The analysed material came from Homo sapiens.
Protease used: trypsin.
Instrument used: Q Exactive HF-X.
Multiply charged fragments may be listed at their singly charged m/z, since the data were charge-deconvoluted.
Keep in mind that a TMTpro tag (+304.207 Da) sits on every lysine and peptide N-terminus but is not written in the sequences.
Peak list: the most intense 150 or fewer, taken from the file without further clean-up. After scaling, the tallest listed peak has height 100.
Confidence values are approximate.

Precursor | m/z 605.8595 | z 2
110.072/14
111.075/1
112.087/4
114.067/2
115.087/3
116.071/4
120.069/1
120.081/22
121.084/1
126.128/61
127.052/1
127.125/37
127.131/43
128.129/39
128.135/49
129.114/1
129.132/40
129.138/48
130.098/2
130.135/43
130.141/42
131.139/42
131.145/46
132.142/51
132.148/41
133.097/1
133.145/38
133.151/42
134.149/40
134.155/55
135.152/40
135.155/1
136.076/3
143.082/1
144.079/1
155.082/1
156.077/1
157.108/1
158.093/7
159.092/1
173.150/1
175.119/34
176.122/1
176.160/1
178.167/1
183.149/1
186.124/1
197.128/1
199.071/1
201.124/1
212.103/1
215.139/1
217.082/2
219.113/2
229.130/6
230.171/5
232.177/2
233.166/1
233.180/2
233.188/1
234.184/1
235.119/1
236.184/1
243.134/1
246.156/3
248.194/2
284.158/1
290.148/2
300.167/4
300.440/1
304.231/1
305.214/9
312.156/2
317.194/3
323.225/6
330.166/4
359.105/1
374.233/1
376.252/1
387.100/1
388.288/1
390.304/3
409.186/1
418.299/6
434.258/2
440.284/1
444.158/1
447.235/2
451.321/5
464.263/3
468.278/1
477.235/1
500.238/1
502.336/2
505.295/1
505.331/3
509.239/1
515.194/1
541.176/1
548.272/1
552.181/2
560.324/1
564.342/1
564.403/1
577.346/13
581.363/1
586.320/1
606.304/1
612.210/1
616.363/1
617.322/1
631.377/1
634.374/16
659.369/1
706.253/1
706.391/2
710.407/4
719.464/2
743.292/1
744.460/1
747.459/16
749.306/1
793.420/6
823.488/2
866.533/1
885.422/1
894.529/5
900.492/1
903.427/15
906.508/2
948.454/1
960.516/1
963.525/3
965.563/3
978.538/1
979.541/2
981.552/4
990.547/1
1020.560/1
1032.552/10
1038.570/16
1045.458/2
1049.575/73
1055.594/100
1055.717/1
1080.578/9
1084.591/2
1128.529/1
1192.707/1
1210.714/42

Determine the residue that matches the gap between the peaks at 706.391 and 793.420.
The distance between the peaks is 87.029, which fits the residue mass of serine (S), 87.032.

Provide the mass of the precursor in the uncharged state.
Neutral mass = 2 × (m/z − 1.00728) = 1209.704 Da.

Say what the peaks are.
112.087 = imm R-17, 120.081 = imm F, 121.084 = imm F iso1, 126.128 = tag reporter, 127.125 = tag reporter, 127.131 = tag reporter, 128.129 = tag reporter, 128.135 = tag reporter, 129.114 = imm R, 129.132 = tag reporter, 129.138 = tag reporter, 130.135 = tag reporter, 130.141 = tag reporter, 131.139 = tag reporter, 131.145 = tag reporter, 132.142 = tag reporter, 132.148 = tag reporter, 133.145 = tag reporter, 133.151 = tag reporter, 134.149 = tag reporter, 134.155 = tag reporter, 135.152 = tag reporter, 135.155 = tag reporter, 157.108 = y(1)-18, 158.093 = y(1)-17, 175.119 = y(1), 176.122 = y(1) iso1, 229.130 = y(2)-17, 246.156 = y(2), 290.148 = int. FAA, 300.167 = y(3)-17, 305.214 = cleaved tag, 312.156 = int. SEI-18, 317.194 = y(3), 330.166 = int. SEI, 390.304 = a(1), 418.299 = b(1), 447.235 = y(4)-17, 464.263 = y(4), 477.235 = int. SEIF, 505.331 = b(2), 560.324 = y(5)-17, 577.346 = y(5), 616.363 = b(3)-18, 634.374 = b(3), 706.391 = y(6), 719.464 = a(4), 747.459 = b(4), 793.420 = y(7), 866.533 = a(5), 894.529 = b(5), 965.563 = b(6), 1210.714 = precursor

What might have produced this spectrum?
LSEIFAAR
Confidence: 99%
Also possible: nothing close

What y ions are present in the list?
y1, y2, y3, y4, y5, y6 and y7.